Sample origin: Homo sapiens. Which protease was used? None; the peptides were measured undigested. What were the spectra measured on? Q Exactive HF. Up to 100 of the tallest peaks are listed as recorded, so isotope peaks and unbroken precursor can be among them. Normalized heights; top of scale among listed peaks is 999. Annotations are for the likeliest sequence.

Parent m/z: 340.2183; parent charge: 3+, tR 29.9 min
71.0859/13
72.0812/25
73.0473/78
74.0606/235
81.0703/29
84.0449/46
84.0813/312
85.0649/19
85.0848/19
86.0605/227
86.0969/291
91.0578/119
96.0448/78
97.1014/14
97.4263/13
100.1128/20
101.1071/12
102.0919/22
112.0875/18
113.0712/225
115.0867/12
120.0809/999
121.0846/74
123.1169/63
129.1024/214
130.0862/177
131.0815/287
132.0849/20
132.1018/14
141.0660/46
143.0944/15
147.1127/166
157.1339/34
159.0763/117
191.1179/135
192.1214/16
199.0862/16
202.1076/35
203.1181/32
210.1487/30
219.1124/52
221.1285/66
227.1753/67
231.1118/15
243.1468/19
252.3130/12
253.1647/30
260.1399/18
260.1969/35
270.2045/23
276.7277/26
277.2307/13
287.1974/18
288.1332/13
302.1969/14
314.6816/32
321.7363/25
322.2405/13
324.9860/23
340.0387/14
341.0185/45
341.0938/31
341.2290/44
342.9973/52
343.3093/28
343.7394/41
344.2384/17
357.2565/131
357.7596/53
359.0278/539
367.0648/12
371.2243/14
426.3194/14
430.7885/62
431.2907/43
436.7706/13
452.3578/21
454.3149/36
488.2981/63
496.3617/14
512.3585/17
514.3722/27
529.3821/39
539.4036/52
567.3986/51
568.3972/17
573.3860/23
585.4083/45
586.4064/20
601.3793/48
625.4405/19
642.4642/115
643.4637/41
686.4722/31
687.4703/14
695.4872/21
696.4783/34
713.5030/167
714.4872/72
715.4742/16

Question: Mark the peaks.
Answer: 147.1127: y1 +K, 74.0606: y1(2+), 260.1969: y2 +L, 529.3821: y4 +RL, 642.4642: y5 +I, 321.7363: y5(2+), 713.5030: y6 +A, 357.2565: y6(2+), 430.7885: y7(2+) +F, 159.0763: b2 +GT, 436.7706: b8(2+), 129.1024: y1-H2O, 130.0862: y1-NH3, 512.3585: y4-NH3, 625.4405: y5-NH3, 696.4783: y6-NH3, 141.0660: b2-H2O, 288.1332: b3-H2O, 314.6816: b6-H2O(2+), 371.2243: b7-H2O(2+), 131.0815: a2, 191.1179: int FA-CO, 219.1124: int FA, 227.1753: int LL, 341.2290: int AIR, 454.3149: int AIRL, 488.2981: int FAIR, 496.3617: int IRLL, 84.0813: immonium K-NH3, 86.0969: immonium L/I, 101.1071: immonium K, 112.0875: immonium R-NH3, 120.0809: immonium F, 85.0848: immonium K-NH3+i, 121.0846: immonium F+i, 132.0849: a2+i, 192.1214: int FA-CO+i, 322.2405: y5(2+)+i, 357.7596: y6(2+)+i, 431.2907: y7(2+)+i, 643.4637: y5+i

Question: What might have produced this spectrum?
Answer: GTFAIRLLK 0.99

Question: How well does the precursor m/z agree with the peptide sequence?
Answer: Error in ppm: -0.4 (calculated m/z 340.2184).

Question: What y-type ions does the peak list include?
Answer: y1, y2, y4, y5, y6 and y7.

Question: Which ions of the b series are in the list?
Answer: b2 and b8.